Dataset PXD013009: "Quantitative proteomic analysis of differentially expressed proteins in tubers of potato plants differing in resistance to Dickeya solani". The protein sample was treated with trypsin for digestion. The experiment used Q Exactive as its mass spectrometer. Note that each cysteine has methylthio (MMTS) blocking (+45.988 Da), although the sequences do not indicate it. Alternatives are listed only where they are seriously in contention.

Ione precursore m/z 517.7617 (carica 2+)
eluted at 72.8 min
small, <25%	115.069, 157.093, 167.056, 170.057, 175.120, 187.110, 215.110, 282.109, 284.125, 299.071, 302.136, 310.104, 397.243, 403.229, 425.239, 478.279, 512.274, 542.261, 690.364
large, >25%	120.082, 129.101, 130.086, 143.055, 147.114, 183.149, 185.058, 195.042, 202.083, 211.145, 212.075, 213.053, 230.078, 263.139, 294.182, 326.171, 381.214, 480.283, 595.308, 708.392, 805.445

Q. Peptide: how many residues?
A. Residues: 9.

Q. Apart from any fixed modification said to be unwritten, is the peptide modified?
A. No.

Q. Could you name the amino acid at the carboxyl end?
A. K, that is, lysine.

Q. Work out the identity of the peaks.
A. 147.114 is y1, 294.182 is y2, 381.214 is y3, 480.283 is y4, 595.308 is y5, 708.392 is y6, 805.445 is y7, 403.229 is y7++, 230.078 is b2, 129.101 is y1-H2O, 130.086 is y1-NH3, 213.053 is b2-NH3, 310.104 is b3-NH3, 202.083 is a2, 183.149 is PL-CO internal, 211.145 is PL internal, 284.125 is DVS-H2O internal, 302.136 is DVS internal, 326.171 is PLD internal, 425.239 is PLDV internal, 512.274 is PLDVS internal, 120.082 is F immonium

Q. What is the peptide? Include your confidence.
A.
#1 DNPLDVSFK (firm)

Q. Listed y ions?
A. y1, y2, y3, y4, y5, y6 and y7.

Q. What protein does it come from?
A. Serine protease inhibitor 5 (Q41484), residues 202 to 210 (shared; other genes: 10).

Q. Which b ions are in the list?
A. b2.

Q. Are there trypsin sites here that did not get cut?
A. The peptide contains none.